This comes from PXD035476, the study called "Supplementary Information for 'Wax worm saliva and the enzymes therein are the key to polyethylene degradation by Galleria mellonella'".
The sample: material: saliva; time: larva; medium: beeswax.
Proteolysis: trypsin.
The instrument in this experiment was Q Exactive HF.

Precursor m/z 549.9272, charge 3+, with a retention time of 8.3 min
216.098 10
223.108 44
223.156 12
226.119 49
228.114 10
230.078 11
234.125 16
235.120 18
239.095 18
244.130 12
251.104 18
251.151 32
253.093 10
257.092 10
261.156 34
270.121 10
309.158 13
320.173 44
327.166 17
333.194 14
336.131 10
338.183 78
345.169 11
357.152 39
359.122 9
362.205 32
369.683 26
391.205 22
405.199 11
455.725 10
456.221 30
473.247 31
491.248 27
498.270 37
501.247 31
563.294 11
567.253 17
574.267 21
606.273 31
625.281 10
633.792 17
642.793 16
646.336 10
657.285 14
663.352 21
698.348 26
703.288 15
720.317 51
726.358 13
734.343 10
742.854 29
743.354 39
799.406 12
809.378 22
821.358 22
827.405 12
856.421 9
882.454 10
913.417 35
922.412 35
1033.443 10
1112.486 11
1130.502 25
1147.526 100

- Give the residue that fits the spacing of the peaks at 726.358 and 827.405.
  That is a gap of 101.047, so it matches threonine (T) (residue mass 101.048).

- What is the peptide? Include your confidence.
  YSIHPQTTNDETNK
ID confidence: 0.99

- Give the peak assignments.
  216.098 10 int. TN
223.108 44 a2
223.156 12 int. IH-CO
226.119 49 int. PQ
228.114 10 n/a
230.078 11 int. ND
234.125 16 n/a
235.120 18 int. HP
239.095 18 n/a
244.130 12 y2-NH3
251.104 18 b2
251.151 32 int. IH
253.093 10 n/a
257.092 10 n/a
261.156 34 y2
270.121 10 n/a
309.158 13 int. PQT-H2O
320.173 44 int. SIH-H2O
327.166 17 int. PQT
333.194 14 n/a
336.131 10 n/a
338.183 78 int. SIH
345.169 11 n/a
357.152 39 n/a
359.122 9 int. NDE
362.205 32 y3
369.683 26 n/a
391.205 22 n/a
405.199 11 b7-H2O++
455.725 10 b8-H2O++
456.221 30 b8-NH3++
473.247 31 n/a
491.248 27 y4
498.270 37 n/a
501.247 31 b4
563.294 11 n/a
567.253 17 n/a
574.267 21 y10++
606.273 31 y5
625.281 10 n/a
633.792 17 y11-H2O++
642.793 16 y11++
646.336 10 n/a
657.285 14 int. PQTTND
663.352 21 n/a
698.348 26 n/a
703.288 15 y6-NH3
720.317 51 y6
726.358 13 b6
734.343 10 y13-NH3++
742.854 29 y13++
743.354 39 y13++ 13C
799.406 12 a7
809.378 22 n/a
821.358 22 y7
827.405 12 b7
856.421 9 n/a
882.454 10 n/a
913.417 35 n/a
922.412 35 y8
1033.443 10 y9-NH3
1112.486 11 n/a
1130.502 25 y10-NH3
1147.526 100 y10

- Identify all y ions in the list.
  y2, y3, y4, y5, y6, y7, y8, y10, y11 and y13.

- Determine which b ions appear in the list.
  b2, b4, b6 and b7.